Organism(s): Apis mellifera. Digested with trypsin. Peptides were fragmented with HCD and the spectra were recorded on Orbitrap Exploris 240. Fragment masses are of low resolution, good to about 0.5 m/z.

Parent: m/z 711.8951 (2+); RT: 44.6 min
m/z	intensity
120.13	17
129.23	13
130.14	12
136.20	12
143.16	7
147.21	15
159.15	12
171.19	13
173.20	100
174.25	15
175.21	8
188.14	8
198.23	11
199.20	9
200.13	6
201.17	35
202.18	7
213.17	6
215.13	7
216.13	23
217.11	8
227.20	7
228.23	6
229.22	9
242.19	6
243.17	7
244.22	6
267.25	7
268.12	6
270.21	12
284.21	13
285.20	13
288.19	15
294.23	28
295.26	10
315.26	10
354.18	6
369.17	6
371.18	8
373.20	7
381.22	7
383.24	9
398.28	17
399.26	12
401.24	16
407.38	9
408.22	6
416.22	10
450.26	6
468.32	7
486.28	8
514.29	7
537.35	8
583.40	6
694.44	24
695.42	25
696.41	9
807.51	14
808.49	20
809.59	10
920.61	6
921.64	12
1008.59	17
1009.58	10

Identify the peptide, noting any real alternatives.
SLNTSLIGTEIFK - almost certain, 99%

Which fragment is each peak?
y1 = 147.21; y2 = 294.23; y3 = 407.38; y6 = 694.44; y7 = 807.51; y8 = 920.61; b2 = 201.17; b3 = 315.26; b4 = 416.22; y1-18 = 129.23; b4-18 = 398.28; b5-17 = 486.28; a2 = 173.20; imm. F = 120.13

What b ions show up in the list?
b2, b3 and b4.